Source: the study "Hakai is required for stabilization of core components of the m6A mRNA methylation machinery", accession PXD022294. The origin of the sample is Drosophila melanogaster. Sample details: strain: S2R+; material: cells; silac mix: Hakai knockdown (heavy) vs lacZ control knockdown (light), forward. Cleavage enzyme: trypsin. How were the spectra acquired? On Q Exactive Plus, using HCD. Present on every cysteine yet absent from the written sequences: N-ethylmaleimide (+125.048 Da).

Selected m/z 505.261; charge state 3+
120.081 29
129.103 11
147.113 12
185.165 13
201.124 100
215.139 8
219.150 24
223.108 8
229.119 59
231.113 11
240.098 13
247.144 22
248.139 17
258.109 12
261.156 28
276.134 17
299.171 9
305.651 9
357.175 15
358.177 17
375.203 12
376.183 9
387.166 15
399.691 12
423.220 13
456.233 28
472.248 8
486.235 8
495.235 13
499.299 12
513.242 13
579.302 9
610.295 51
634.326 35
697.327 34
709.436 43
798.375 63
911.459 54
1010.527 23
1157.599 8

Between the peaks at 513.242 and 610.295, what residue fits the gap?
The residue mass of proline (P) is 97.053, which matches the gap of 97.053.

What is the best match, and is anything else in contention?
VEQFVLTSPHDNK, probability 99%

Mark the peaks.
120.08,imm. F
129.10,y1-H2O
147.11,y1
201.12,a2
215.14,LT internal
219.15,FV-CO internal
229.12,b2
240.10,EQ-H2O internal
247.14,FV internal
248.14,QF-CO internal
258.11,EQ internal
261.16,y2
276.13,QF internal
305.65,y5^2
357.18,b3
375.20,QFV internal
376.18,y3
399.69,y7^2
456.23,y8^2
486.24,b4-H2O
495.24,y4-H2O
513.24,y4
579.30,y10^2
610.30,y5
634.33,y11-H2O^2
697.33,y6
798.38,y7
911.46,y8
1010.53,y9
1157.60,y10

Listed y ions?
y1, y2, y3, y4, y5, y6, y7, y8, y9 and y10.

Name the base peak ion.
The m/z 201.124 peak is a2, meaning the first 2 residues (VE), charge 1+, minus CO.

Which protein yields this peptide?
serine--tRNA ligase (SerRS, Q9VQL1), residues 325 to 337.